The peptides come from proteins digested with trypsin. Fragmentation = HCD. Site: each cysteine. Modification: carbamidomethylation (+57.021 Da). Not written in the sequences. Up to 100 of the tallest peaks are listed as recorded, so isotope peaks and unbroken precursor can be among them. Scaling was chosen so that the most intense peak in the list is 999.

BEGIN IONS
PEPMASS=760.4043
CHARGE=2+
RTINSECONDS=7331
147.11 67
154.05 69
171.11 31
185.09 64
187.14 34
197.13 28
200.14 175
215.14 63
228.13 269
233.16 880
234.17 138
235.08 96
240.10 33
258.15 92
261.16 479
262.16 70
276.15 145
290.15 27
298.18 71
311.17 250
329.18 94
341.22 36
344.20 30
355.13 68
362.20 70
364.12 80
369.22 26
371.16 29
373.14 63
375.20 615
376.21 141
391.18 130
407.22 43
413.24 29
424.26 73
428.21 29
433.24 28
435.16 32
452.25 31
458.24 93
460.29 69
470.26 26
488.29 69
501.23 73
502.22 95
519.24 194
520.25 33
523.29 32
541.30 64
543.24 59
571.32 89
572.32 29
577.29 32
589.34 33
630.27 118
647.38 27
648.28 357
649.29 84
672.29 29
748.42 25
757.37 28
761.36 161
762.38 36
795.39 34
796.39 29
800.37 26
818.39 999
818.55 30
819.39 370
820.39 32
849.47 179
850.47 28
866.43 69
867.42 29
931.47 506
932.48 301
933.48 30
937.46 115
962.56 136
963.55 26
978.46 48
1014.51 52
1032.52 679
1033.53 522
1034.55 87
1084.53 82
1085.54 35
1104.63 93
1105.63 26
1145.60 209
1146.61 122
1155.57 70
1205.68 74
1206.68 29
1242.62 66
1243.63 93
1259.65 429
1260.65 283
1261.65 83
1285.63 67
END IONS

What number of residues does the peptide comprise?
Residue count: 13.

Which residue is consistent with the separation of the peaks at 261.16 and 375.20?
The residue matching the gap of 114.04 is asparagine (N), residue mass 114.04.

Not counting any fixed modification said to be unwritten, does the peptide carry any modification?
None.

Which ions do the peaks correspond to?
147.11 = y1, 276.15 = y2, 391.18 = y3, 519.24 = y4, 648.28 = y5, 818.39 = y7, 931.47 = y8, 1032.52 = y9, 1145.60 = y10, 1259.65 = y11, 261.16 = b2, 375.20 = b3, 488.29 = b4, 589.34 = b5, 258.15 = y2-H2O, 501.23 = y4-H2O, 630.27 = y5-H2O, 800.37 = y7-H2O, 1014.51 = y9-H2O, 1242.62 = y11-NH3, 571.32 = b5-H2O, 233.16 = a2, 460.29 = a4, 171.11 = int. LG, 187.14 = int. LT-CO, 197.13 = int. LT-H2O, 200.14 = int. IN-CO, 215.14 = int. LT, 228.13 = int. IN, 311.17 = int. NLT-H2O, 329.18 = int. NLT, 341.22 = int. INL, 355.13 = int. EQD-H2O, 373.14 = int. EQD, 413.24 = int. LGIE, 428.21 = int. GIEQ, 234.17 = a2 isotope, 262.16 = b2 isotope, 376.21 = b3 isotope, 520.25 = y4 isotope, 649.29 = y5 isotope, 819.39 = y7 isotope, 820.39 = y7 2nd isotope, 932.48 = y8 isotope, 933.48 = y8 2nd isotope, 1033.53 = y9 isotope, 1146.61 = y10 isotope, 1243.63 = y11-NH3 isotope, 1260.65 = y11 isotope, 1261.65 = y11 2nd isotope

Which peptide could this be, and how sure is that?
FINLTLGIEQDEK - 99%
Probable second peptide in the scan: TTLTAAITTTLAASGK, 2+, precursor 760.93. Ions: 362.20 = y4, 433.24 = y5, 647.38 = y7, 748.42 = y8, 849.47 = y9, 1104.63 = y12, 1205.68 = y13